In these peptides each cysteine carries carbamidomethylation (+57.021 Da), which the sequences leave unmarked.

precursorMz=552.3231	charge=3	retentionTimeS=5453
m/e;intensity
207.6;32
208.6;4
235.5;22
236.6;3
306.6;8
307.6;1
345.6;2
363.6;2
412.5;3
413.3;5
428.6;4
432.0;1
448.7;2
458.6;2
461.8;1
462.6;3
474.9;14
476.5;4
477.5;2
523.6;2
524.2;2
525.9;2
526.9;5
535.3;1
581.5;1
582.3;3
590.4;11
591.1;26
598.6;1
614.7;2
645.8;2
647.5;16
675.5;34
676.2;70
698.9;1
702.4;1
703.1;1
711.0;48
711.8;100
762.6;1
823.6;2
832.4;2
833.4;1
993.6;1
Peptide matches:
1. SFAGLEQVPKGLPAKL, 99%
Chemical formula: C77H127N19O21 | Calculated monoisotopic mass: 1653.9454 Da | Error: +1.3 ppm | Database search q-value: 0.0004 | From protein: Monocyte differentiation antigen CD14 (CD14, P08571) | Location: 284-299 | Taxon: Homo sapiens | Neutral mass: 1653.947 Da
Peak assignments: y4 at 428.6, y8^2 at 412.5, y11^2 +EQV at 590.4, y13^2 +GL at 675.5, y14^2 +A at 711.0, b2 +SF at 235.5, b3 +A at 306.6, b5 +GL at 476.5, b12^2 at 614.7, b5-H2O at 458.6, b5 isotope at 477.5

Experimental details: Sample source (organism): Homo sapiens. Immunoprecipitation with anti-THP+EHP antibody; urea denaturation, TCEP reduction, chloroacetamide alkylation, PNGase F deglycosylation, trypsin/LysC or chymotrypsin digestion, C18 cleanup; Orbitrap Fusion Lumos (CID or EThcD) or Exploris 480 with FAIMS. Conditions of this sample: method: Orbitrap Fusion Lumos, chymotrypsin digest, CID. Proteolysis: chymotrypsin. Fragmentation | CID. Low-resolution MS/MS; allow 0.5 m/z on fragment masses.